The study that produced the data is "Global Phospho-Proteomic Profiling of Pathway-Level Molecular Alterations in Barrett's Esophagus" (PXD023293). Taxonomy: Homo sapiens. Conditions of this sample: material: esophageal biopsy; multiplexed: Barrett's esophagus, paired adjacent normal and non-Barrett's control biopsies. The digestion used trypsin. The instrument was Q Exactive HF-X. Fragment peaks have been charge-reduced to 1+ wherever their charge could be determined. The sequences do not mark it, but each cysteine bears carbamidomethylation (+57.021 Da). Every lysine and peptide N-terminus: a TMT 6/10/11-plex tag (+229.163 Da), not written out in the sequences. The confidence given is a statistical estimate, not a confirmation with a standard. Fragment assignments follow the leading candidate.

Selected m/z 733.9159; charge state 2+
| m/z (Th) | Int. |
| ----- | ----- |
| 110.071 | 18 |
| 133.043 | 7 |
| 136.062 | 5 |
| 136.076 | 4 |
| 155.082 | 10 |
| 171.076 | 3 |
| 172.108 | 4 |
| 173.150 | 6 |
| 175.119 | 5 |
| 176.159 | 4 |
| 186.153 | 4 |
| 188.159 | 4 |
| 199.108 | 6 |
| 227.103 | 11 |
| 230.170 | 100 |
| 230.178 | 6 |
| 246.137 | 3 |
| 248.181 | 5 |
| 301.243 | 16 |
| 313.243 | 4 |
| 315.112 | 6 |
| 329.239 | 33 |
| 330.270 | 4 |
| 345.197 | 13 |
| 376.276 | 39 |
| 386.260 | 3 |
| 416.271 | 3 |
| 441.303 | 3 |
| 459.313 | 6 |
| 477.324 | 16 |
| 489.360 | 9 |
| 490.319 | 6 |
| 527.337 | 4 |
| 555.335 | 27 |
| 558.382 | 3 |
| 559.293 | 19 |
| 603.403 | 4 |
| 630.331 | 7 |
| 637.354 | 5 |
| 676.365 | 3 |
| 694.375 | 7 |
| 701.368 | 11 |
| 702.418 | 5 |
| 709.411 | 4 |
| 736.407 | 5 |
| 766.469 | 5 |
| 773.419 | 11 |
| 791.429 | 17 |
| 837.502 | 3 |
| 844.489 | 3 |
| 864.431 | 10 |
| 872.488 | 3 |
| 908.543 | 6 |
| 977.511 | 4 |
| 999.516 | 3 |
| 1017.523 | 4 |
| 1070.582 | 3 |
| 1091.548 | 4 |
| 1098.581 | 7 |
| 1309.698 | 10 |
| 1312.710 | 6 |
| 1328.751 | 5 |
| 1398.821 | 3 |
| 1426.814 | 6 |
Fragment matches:
376.28 y1+
490.32 y2+
603.40 y3+
766.47 y4+
837.50 y5+
908.54 y6+
345.20 b1+
559.29 b3+
630.33 b4+
701.37 b5+
864.43 b6+
977.51 b7+
1091.55 b8+
416.27 a2+
136.08 Y immonium
230.17 tag ion
Best hit: DVDAAYLNK
P(correct): 0.99
Elemental formula: C60[13C]8H109N13[15N]2O20
Error: -0.7 ppm
Matched intensity: 41%
Cleavages seen: 7 of 8
From protein: Keratin, type II cytoskeletal 4 (KRT4, P19013)
Taxon: Homo sapiens
Residues the ladder does not order: V2-D3